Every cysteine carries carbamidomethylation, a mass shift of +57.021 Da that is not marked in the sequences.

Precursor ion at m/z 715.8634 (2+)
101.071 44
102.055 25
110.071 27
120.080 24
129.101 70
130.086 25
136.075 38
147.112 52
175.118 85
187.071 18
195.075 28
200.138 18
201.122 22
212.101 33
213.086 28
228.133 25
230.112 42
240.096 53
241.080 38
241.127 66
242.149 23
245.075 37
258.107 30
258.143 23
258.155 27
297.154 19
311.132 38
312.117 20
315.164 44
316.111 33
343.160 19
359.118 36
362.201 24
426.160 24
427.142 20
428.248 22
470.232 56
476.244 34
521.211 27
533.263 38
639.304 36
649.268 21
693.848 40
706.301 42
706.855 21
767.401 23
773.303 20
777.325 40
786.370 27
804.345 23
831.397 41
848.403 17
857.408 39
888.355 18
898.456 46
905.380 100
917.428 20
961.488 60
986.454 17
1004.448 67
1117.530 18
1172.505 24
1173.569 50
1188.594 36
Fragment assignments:
- 101.071: Imm-Q
- 102.055: Imm-E
- 175.118: y1
- 241.127: b2-NH3
- 258.155: b2
- 470.232: b4
- 533.263: y4
- 706.855: parent-H2O(2+)
- 848.403: y7
- 898.456: b8
- 961.488: y8
- 1173.569: y10
Top hit: TRPDLLSDETQR (probable, 90%)
Mods: none | Calculated monoisotopic mass: 1429.7161 Da | Mass error: -2.7 ppm | Matched intensity: 24% | Backbone bonds with an ion: 5 of 11 | From protein: Rho guanine nucleotide exchange factor (GEF) 1 (arhgef1, A0A671WCT3) | Organism: Sparus aurata | Observed mass: 1429.712 Da
Another precursor seems to contribute: QEADEAFYNSQK (2+), giving y1 147.112, b2 258.107, y3 362.201, y4 476.244, y5 639.304, y6 786.370, y7 857.408, y8 986.454, y10 1172.505

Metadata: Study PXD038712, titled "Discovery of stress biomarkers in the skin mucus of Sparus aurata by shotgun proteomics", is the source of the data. Material from Sparus aurata was analysed. The sample: material: skin mucus; treatment: repeated net-handling. Proteins were proteolysed with trypsin. What were the spectra measured on? Q Exactive.